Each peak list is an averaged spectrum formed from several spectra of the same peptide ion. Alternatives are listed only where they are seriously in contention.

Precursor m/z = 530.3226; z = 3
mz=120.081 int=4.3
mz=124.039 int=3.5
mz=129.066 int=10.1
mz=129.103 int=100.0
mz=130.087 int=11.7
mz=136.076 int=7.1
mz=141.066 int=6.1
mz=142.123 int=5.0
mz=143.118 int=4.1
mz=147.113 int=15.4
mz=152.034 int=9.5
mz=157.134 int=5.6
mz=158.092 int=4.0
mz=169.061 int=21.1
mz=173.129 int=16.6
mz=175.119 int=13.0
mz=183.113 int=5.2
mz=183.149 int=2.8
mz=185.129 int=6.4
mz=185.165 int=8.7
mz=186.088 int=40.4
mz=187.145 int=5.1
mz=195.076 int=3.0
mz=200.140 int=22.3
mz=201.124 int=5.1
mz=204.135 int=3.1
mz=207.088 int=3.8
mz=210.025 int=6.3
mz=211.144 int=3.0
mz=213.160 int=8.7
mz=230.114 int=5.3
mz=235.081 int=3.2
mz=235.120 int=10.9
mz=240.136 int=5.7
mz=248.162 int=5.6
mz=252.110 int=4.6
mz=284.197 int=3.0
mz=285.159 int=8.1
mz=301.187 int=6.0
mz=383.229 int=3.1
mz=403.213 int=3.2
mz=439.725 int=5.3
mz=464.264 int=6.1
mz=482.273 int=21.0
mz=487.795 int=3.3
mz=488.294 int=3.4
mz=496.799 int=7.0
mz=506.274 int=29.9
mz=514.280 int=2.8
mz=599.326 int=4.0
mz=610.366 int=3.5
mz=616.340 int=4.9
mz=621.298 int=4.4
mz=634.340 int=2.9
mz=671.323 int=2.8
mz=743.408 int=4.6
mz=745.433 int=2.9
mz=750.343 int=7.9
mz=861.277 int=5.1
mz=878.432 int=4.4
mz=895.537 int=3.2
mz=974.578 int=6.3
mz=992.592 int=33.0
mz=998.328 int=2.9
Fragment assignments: 147.113 -> y1, 248.162 -> y2, 482.273 -> y4, 610.366 -> y5, 895.537 -> y8, 992.592 -> y9, 496.799 -> y9 2+, 186.088 -> b2, 285.159 -> b3, 129.103 -> y1-H2O, 130.087 -> y1-NH3, 464.264 -> y4-H2O, 974.578 -> y9-H2O, 487.795 -> y9-H2O 2+, 169.061 -> b2-NH3, 158.092 -> a2, 284.197 -> int VLA, 383.229 -> int PGTI[Methyl], 488.294 -> y9-H2O 2+ isotope
Call: GQVLAKPGTI[Methyl]KPHTK [secure, 99%]
Matched intensity: 51%

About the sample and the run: Taxonomy: Escherichia coli. Fragmentation used: HCD.